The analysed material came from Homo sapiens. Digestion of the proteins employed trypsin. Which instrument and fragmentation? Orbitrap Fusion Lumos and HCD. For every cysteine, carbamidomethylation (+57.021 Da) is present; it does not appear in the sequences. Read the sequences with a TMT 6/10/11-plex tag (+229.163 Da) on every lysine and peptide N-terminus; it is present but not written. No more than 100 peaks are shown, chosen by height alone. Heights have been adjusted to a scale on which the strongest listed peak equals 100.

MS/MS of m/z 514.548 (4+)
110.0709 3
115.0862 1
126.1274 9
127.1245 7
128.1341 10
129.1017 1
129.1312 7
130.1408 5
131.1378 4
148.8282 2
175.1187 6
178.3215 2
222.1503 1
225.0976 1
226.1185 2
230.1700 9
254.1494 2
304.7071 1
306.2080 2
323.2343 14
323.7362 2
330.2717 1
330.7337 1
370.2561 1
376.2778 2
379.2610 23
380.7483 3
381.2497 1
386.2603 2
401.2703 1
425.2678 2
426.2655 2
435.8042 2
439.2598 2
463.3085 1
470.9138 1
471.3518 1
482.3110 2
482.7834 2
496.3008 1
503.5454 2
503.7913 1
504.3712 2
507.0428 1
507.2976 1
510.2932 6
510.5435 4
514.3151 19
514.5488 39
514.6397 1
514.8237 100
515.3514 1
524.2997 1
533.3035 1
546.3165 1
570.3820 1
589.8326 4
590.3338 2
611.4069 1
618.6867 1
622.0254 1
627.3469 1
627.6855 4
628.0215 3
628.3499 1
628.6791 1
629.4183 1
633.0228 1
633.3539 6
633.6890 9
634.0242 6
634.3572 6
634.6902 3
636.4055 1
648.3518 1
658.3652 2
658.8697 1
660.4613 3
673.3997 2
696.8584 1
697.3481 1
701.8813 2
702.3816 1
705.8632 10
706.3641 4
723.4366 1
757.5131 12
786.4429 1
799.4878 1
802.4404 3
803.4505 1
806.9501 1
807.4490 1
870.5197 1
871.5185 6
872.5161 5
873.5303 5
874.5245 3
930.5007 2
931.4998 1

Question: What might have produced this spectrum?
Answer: GRPISHSTTEDLKR
Estimated confidence: 99%
Lower-ranked matches: none found

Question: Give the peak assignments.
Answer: 110.0709 (Imm-H) | 126.1274 (tag reporter) | 127.1245 (tag reporter) | 128.1341 (tag reporter) | 129.1312 (tag reporter) | 130.1408 (tag reporter) | 131.1378 (tag reporter) | 175.1187 (y1) | 222.1503 (b2++) | 230.1700 (cleaved tag) | 323.2343 (y3++) | 323.7362 (y3++ M+1) | 380.7483 (y4++) | 381.2497 (y4++ M+1) | 426.2655 (b2-NH3) | 439.2598 (b6++) | 470.9138 (b11+++) | 482.7834 (b7++) | 510.2932 (parent-NH3++++) | 510.5435 (parent-NH3++++ M+1) | 514.5488 (parent++++) | 524.2997 (b8-H2O++) | 533.3035 (b8++) | 546.3165 (y7++) | 589.8326 (y8++) | 590.3338 (y8++ M+1) | 627.6855 (b13+++) | 628.0215 (b13+++ M+1) | 636.4055 (b4-NH3) | 648.3518 (b10++) | 658.3652 (y9++) | 658.8697 (y9++ M+1) | 696.8584 (b11-H2O++) | 697.3481 (b11-NH3++) | 701.8813 (y10++) | 702.3816 (y10++ M+1) | 705.8632 (b11++) | 706.3641 (b11++ M+1) | 723.4366 (b5-NH3) | 806.9501 (y12++) | 807.4490 (y12++ M+1) | 871.5185 (y5-H2O) | 872.5161 (y5-H2O M+1)

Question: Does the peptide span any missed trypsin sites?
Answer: 1: after K13.

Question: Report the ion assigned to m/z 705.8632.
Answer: The signal at m/z 705.8632 is annotated b11++: the first 11 residues (GRPISHSTTED), charge 2+.

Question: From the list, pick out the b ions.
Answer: b2, b6, b7, b8, b10, b11 and b13.